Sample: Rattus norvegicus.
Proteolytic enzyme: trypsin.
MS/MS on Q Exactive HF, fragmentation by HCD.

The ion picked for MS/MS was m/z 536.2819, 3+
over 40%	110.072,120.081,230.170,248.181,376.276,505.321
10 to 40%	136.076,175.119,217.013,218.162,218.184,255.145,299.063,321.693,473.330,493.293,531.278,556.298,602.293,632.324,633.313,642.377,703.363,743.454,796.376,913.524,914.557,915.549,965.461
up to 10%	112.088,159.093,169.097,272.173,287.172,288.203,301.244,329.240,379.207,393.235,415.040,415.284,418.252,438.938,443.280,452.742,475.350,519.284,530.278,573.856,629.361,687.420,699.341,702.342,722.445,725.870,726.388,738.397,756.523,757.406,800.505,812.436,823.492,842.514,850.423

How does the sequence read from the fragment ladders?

With m/z 536.2819 and charge 3+, the precursor has a neutral mass of 1605.824 Da.

In the y series, reading runs from the C-terminus and begins at water plus a proton (19.018):
y1 376.276: +357.258 = K(+229.16)
y2 505.321: +129.045 = E
y3 642.377: +137.056 = H
y4 757.406: +115.029 = D
Difference between MH+ and the last y ion: 849.43 = a gap of unknown composition

We read the b series from the N-terminus, starting from a proton (1.007):
b2 531.278: +530.271 = a gap (could be D + W, after taking off the terminal +229.16, in either order)
b3 632.324: +101.046 = T
b4 703.363: +71.039 = A
b5 850.423: +147.060 = F
b6 965.461: +115.038 = D
Taking water and the last b ion from MH+ leaves 623.36 = a gap of unknown composition

Putting the steps together: [530.271]TAFDHEK[TMT6plex]. This is not a full sequence.

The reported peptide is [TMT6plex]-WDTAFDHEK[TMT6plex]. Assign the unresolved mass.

530.271: [TMT6plex]-WD, 530.269 by calculation
Whole peptide: calculated 1605.819 Da, measured 1605.824.

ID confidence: 99%
Peak identities: imm. H = 110.072; imm. F = 120.081; imm. W = 159.093; whole tag = 230.170; y3 2+ = 321.693; y1 = 376.276; y4 2+ = 379.207; y5 2+ = 452.742; y2 = 505.321; parent-H2O 3+ = 530.278; b2 = 531.278; b3 = 632.324; y3 = 642.377; b4 = 703.363; y4 = 757.406; b5 = 850.423; b6 = 965.461